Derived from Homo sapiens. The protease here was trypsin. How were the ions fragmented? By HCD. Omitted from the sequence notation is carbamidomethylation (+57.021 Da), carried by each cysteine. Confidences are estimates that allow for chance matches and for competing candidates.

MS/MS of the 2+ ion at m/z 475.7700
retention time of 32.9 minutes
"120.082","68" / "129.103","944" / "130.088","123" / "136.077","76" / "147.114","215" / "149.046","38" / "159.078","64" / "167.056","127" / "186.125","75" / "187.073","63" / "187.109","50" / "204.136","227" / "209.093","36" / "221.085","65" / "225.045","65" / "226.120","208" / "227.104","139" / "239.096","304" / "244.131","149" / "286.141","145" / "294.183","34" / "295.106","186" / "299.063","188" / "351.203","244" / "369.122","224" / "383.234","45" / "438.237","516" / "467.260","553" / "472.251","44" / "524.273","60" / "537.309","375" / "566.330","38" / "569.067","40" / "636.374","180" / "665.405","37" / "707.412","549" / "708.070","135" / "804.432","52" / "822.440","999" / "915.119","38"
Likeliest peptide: KDAVVSFGK 99%
Modified residues: none | Chemical formula: C43H71N11O13 | Precursor mass error: +2.3 ppm | Bond coverage: 8 of 8 | Protein match: Atypical chemokine receptor 2 (ACKR2, O00590) | Neutral mass: 949.525 Da | Stretches of unproven order: none
Fragment ions:
mz,ion
147.114,y1 +K
204.136,y2 +G
351.203,y3 +F
438.237,y4 +S
537.309,y5 +V
636.374,y6 +V
707.412,y7 +A
822.440,y8 +D
244.131,b2 +KD
804.432,b8
129.103,y1-H2O
130.088,y1-NH3
186.125,y2-H2O
187.109,y2-NH3
226.120,b2-H2O
227.104,b2-NH3
467.260,prec-NH3 2+
159.078,int DA-CO
187.073,int DA
286.141,int DAV
120.082,immonium F